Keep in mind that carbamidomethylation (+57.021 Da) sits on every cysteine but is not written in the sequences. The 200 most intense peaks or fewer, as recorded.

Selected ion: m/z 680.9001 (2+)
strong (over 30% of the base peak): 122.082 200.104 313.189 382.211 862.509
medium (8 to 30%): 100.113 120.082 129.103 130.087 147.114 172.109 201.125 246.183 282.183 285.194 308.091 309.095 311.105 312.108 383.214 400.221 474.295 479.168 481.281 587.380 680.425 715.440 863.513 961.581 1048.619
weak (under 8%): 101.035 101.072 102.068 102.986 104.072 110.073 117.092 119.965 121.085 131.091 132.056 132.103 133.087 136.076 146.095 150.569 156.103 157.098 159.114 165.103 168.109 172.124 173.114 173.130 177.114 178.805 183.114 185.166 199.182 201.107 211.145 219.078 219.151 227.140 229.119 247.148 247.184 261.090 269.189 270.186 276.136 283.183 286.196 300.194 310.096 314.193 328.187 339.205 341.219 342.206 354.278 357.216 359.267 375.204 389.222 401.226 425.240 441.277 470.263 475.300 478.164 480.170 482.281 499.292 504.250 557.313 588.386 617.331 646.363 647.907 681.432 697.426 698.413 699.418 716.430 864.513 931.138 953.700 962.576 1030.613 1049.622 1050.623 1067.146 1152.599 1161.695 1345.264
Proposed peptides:
1) (+43.01)-GVLSVFQLDLVK, probability 0.90
Calculated mass: 1359.7762 Da; Intensity explained: 68%; Backbone bonds with an ion: 11 of 11; Source protein: Hemelipoglycoprotein, putative (IscW_ISCW021709, B7Q406); Protein positions: 129-140; Precursor neutral mass: 1359.786 Da; Order not fixed by the main ion series: none
Peak identities:
  101.035 b1
  101.072 immonium Q
  120.082 immonium F
  121.085 immonium F 13C
  129.103 y1-18
  130.087 y1-17
  131.091 y1-17 13C
  147.114 y1
  172.109 a2
  173.114 a2 13C
  173.130 int(LS-28)
  183.114 int(LS-18)
  200.104 b2
  201.107 b2 13C
  201.125 int(LS)
  219.151 int(VF-28)
  229.119 int(LD)
  246.183 y2
  247.148 int(VF)
  247.184 y2 13C
  276.136 int(FQ)
  282.183 int(VLS-18)
  283.183 int(VLS-18) 13C
  285.194 a3
  286.196 a3 13C
  300.194 int(VLS)
  313.189 b3
  314.193 b3 13C
  328.187 int(DLV)
  342.206 int(LDL)
  359.267 y3
  375.204 int(VFQ)
  382.211 b4-18
  383.214 b4-18 13C
  389.222 int(FQL)
  400.221 b4
  401.226 b4 13C
  441.277 int(LDLV)
  470.263 int(QLDL)
  474.295 y4
  475.300 y4 13C
  481.281 b5-18
  482.281 b5-18 13C
  499.292 b5
  504.250 int(FQLD)
  587.380 y5
  588.386 y5 13C
  646.363 b6
  697.426 y6-18
  698.413 y6-17
  699.418 y6-17 13C
  715.440 y6
  862.509 y7
  863.513 y7 13C
  864.513 y7 13C2
  961.581 y8
  1048.619 y9
  1049.622 y9 13C
  1050.623 y9 13C2
  1161.695 y10

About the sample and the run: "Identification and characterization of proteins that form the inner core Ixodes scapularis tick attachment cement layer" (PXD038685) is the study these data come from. The study covers Ixodes scapularis and Oryctolagus cuniculus. Experimental condition: extract: urea protein extract, trypsin digest. The proteins were cleaved with trypsin. Source instrument: Q Exactive HF.